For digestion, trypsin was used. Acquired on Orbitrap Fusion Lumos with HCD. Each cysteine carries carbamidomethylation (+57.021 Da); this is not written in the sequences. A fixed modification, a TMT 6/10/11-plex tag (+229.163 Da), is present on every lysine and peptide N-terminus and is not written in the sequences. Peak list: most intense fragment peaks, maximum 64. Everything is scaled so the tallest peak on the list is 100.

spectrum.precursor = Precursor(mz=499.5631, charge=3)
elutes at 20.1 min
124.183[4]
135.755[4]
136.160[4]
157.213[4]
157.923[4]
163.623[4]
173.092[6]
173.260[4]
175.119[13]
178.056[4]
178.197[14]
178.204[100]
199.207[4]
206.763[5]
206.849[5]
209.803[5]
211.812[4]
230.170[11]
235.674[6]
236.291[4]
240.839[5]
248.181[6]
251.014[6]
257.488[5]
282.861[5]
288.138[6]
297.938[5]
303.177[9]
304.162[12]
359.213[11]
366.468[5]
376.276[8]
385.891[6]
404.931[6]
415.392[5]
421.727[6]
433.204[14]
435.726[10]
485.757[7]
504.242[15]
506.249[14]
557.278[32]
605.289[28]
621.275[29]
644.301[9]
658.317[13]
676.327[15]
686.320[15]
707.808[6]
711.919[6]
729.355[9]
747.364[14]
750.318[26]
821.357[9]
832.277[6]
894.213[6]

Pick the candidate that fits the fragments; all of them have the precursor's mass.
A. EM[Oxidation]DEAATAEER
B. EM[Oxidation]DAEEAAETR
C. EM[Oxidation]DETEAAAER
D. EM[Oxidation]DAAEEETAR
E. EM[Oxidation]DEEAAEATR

EM[Oxidation]DEAATAEER, choice A. Match counts for b and y ions: 12 for A, 6 for B, 7 for C, 5 for D and 6 for E.

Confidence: near certain, 99%
Assignments:
mz,ion
175.119,y1
304.162,y2
433.204,y3
504.242,y4
605.289,y5
676.327,y6
747.364,y7
359.213,b1
506.249,b2
621.275,b3
750.318,b4
821.357,b5
658.317,y6-H2O
729.355,y7-H2O
557.278,b3-CH4SO
686.320,b4-CH4SO
230.170,whole tag